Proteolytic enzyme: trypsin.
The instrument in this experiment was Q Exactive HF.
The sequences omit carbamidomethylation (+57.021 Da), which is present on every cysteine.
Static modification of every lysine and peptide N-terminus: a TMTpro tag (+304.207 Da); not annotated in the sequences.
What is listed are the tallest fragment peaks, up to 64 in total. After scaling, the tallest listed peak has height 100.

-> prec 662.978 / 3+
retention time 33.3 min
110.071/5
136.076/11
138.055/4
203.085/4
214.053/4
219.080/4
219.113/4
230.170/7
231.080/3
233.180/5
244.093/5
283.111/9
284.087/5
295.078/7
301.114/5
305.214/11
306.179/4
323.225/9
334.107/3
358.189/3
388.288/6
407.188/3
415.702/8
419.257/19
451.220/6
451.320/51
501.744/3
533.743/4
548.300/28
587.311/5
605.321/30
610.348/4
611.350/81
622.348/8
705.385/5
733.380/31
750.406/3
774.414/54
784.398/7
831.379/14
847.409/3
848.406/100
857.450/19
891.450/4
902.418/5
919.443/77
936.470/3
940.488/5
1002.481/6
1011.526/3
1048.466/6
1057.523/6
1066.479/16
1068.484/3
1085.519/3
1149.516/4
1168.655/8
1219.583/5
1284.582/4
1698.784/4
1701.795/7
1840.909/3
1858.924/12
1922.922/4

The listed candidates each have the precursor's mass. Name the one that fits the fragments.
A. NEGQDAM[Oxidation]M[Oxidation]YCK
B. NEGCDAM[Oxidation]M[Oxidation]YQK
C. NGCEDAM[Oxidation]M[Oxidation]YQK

Answer: A
Counting the matched b and y ions gives 12 for A, 4 for B and 2 for C.

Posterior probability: 99%
Ion assignments: 451.320 [y1], 611.350 [y2], 306.179 [y2(2+)], 774.414 [y3], 1068.484 [y5], 419.257 [b1], 548.300 [b2], 605.321 [b3], 733.380 [b4], 848.406 [b5], 919.443 [b6], 1066.479 [b7], 857.450 [y4-CH4SO], 587.311 [b3-H2O], 831.379 [b5-NH3], 902.418 [b6-NH3], 1002.481 [b7-CH4SO], 1048.466 [b7-H2O], 1149.516 [b8-CH4SO], 705.385 [a4], 891.450 [a6], 219.080 [internal AM[Oxidation]], 244.093 [internal QD], 295.078 [internal M[Oxidation]M[Oxidation]], 301.114 [internal GQD], 334.107 [internal DAM[Oxidation]], 136.076 [immonium Y], 305.214 [intact tag]